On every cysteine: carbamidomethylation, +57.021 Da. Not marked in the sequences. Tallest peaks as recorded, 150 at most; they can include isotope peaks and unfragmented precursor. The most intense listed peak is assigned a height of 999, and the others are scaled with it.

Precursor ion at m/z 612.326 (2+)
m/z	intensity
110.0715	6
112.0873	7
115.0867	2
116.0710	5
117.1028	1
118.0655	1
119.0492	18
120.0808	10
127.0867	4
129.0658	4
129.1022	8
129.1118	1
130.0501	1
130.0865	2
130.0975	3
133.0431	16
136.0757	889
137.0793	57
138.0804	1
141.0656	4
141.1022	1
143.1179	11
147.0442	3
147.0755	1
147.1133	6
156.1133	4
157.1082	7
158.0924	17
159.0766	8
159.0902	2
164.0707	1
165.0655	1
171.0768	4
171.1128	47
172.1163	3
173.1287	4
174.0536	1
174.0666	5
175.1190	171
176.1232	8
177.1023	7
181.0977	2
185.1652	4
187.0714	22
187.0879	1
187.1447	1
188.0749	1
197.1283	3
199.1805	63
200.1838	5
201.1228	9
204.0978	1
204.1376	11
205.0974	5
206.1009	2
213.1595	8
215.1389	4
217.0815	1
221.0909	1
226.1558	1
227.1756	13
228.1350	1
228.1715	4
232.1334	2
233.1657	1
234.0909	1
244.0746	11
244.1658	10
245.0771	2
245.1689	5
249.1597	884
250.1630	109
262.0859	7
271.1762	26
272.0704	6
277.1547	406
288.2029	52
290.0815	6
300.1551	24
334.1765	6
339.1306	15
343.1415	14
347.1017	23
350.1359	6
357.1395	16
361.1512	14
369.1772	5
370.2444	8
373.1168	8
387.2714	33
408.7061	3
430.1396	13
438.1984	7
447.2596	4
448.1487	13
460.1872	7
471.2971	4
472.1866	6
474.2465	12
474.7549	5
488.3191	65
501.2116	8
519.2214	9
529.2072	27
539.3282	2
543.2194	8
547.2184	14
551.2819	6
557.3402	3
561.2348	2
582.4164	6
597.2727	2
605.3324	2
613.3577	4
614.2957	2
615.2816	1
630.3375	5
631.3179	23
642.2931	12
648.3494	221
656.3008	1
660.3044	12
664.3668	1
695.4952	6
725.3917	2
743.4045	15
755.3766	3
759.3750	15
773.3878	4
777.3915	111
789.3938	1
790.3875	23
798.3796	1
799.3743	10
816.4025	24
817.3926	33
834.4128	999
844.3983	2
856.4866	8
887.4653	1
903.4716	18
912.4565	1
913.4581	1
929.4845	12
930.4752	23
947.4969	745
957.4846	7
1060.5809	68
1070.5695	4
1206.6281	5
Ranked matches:
  YLIGECTVLR (prob. 0.99)
Modified residues: only the fixed ones
Elemental formula: C54H90N14O16S
Calculated monoisotopic mass: 1222.6380 Da
Share of listed intensity explained: 91%
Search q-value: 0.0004
Observed mass: 1222.637 Da
Stretches of unproven order: none
Matched peaks:
imm. R-NH3 112.0873
imm. R 129.1118
imm. C(cam) 133.0431
imm. Y 136.0757
imm. Y M+1 137.0793
internal-IG-CO 143.1179
y1-H2O 157.1082
y1-NH3 158.0924
internal-GE-CO 159.0766
internal-IG 171.1128
internal-IG M+1 172.1163
internal-TV-CO 173.1287
y1 175.1190
y1 M+1 176.1232
internal-VL-CO 185.1652
internal-GE 187.0714
internal-GE M+1 188.0749
internal-LI-CO 199.1805
internal-LI-CO M+1 200.1838
internal-TV 201.1228
internal-VL 213.1595
internal-LI 227.1756
internal-CT-CO 234.0909
internal-CT-H2O 244.0746
internal-CT-H2O M+1 245.0771
a2 249.1597
a2 M+1 250.1630
internal-CT 262.0859
y2-NH3 271.1762
internal-EC-H2O 272.0704
b2 277.1547
y2 288.2029
internal-EC 290.0815
internal-IGE 300.1551
internal-CTV-H2O 343.1415
internal-GEC 347.1017
internal-CTV 361.1512
y3-NH3 370.2444
y3 387.2714
y7-H2O++ 408.7061
b4 447.2596
internal-GECT 448.1487
internal-IGEC 460.1872
y4-NH3 471.2971
y4 488.3191
y5-H2O 630.3375
y5-NH3 631.3179
y5 648.3494
y6-H2O 759.3750
y6 777.3915
y7-H2O 816.4025
y7-NH3 817.3926
y7 834.4128
y8-H2O 929.4845
y8-NH3 930.4752
y8 947.4969
y9 1060.5809

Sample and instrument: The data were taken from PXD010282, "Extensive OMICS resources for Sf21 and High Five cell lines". The study covers Spodoptera frugiperda and Trichoplusia ni. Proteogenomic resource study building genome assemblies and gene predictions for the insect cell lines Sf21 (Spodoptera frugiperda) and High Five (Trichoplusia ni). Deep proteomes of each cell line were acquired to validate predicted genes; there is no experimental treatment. Recorded for this sample: strain: Sf21; material: cells; extract: tryptic peptides, high pH reversed-phase prefractionated; method: MaxQuant Andromeda peak list, HCD FTMS. The digestion used trypsin. The software merged each recognised isotope cluster into one peak at charge 1.